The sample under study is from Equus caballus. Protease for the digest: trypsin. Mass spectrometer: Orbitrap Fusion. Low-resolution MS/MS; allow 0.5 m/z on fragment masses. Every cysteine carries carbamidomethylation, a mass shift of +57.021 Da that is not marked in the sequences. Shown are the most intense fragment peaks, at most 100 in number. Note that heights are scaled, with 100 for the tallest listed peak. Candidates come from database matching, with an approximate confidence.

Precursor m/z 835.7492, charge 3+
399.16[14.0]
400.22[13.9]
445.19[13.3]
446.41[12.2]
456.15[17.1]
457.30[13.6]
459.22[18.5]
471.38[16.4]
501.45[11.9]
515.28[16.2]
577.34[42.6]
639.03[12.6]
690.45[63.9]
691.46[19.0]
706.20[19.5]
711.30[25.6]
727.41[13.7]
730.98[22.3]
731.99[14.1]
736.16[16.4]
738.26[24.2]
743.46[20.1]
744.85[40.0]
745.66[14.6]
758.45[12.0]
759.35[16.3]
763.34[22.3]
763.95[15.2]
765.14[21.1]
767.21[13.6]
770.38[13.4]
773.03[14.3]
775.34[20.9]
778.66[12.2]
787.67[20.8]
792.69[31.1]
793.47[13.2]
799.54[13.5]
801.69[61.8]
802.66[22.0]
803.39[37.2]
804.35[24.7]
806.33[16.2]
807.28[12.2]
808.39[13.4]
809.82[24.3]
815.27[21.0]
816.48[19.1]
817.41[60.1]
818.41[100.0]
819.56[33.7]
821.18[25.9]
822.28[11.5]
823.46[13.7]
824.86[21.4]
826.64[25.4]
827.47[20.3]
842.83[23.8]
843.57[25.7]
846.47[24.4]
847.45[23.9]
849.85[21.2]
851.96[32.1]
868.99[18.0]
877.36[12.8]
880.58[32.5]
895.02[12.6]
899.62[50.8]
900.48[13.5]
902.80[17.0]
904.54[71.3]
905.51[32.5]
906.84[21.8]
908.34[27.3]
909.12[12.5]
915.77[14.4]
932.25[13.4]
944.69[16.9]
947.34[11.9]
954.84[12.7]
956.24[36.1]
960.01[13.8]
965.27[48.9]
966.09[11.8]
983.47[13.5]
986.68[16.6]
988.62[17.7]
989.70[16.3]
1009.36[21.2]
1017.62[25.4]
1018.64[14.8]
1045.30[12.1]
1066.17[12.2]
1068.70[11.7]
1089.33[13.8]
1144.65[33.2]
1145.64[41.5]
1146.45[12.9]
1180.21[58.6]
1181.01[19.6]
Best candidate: TNLCEQSSPDDKLITILCQAAK
P(correct): 0.99
Modifications: only the fixed ones
Monoisotopic mass: 2504.2251 Da
Backbone bonds with an ion: 13 of 21
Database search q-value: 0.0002
Measured neutral mass: 2504.226 Da
Order taken from the database: T1-N2, S7-L13, Q19-A20
Peak assignments: 904.54 y(8); 690.45 y(6); 801.69 b(14)^2; 1180.21 b(21)^2; 899.62 b(16)-H2O^2; 965.27 b(17)^2; 577.34 y(5); 1145.64 y(20)^2; 744.85 b(13)^2 or y(13)^2; 803.39 y(7); 1144.65 b(20)^2; 880.58 y(16)^2; 905.51 y(8) isotope; 851.96 b(15)^2; 1017.62 y(9); 804.35 y(7) isotope; 1009.36 y(18)^2; 691.46 y(6) isotope; 944.69 y(17)^2; 1018.64 y(9) isotope; 1089.33 y(19)^2; 1045.30 b(18)^2